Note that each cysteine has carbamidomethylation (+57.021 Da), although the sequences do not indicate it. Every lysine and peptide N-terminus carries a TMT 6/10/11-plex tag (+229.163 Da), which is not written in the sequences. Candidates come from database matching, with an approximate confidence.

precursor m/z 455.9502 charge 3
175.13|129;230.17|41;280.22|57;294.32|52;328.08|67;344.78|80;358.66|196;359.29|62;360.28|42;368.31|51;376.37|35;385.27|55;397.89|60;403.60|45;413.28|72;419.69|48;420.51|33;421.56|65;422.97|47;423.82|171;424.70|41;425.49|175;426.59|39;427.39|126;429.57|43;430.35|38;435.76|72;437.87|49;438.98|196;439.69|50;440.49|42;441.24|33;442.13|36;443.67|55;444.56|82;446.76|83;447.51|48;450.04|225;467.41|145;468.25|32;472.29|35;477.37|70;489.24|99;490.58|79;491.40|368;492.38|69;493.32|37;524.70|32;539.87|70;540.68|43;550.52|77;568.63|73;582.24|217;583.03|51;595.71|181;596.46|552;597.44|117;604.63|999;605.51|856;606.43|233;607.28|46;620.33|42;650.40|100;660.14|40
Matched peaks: 175.13 = y1 +R; 385.27 = y3 +PL; 650.40 = y5 +HQ; 358.66 = b2^2 +KE; 427.39 = b3^2 +H; 491.40 = b4^2 +Q; 596.46 = b6^2 +PL; 450.04 = precursor-18^3
Peptide: KEHQPLR - 95%
Intensity explained: 23%
Source protein: Microtubule-actin cross-linking factor 1, isoforms 1/2/3/4/5 (MACF1, Q9UPN3)
Observed mass: 1364.829 Da

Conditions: The sample was taken from Homo sapiens. Proteolytic enzyme: trypsin. Peptides were fragmented with CID and the spectra were recorded on Orbitrap Fusion. Expect fragment mass errors of up to 0.5 m/z.